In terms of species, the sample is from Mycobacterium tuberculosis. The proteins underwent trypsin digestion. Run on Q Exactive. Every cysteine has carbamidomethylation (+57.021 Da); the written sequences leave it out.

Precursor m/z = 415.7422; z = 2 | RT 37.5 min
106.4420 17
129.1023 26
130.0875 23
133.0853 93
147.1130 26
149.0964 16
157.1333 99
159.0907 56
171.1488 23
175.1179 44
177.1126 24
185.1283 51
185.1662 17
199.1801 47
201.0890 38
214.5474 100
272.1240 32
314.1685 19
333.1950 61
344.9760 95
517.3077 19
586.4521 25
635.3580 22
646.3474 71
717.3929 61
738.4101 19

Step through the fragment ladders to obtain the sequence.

The precursor at m/z 415.7422, charge 2+, has a neutral mass of 829.470 Da.

y fragments, read from the C-terminus, starting with one water and one proton (19.018):
y1 147.1130: +128.0952 = K
y2 333.1950: +186.0820 = W
y4 517.3077: +184.1127 = tentatively A + L/I, order unknown
y5 646.3474: +129.0397 = E
y6 717.3929: +71.0455 = A
Intact peptide (MH+) less the final y ion: 113.08 = L/I

In the b series, reading runs from the N-terminus and begins at a proton (1.007):
b2 185.1283: +184.1210 = tentatively A + L/I, order unknown
b3 314.1685: +129.0402 = E

What the steps support is LAE{184.1127}WK; they leave the rest open. Any L could be I.

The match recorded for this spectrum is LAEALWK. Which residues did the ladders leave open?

AL weighs 184.121, for the gap of 184.1127.
The peptide's calculated mass is 829.470 Da.

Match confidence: 99%
Peak assignments:
129.10 → y1-H2O+
130.09 → y1-NH3+
147.11 → y1+
157.13 → a2+
159.09 → immonium W
185.13 → b2+
201.09 → internal AE
272.12 → internal AEA
314.17 → b3+
333.20 → y2+
517.31 → y4+
646.35 → y5+
717.39 → y6+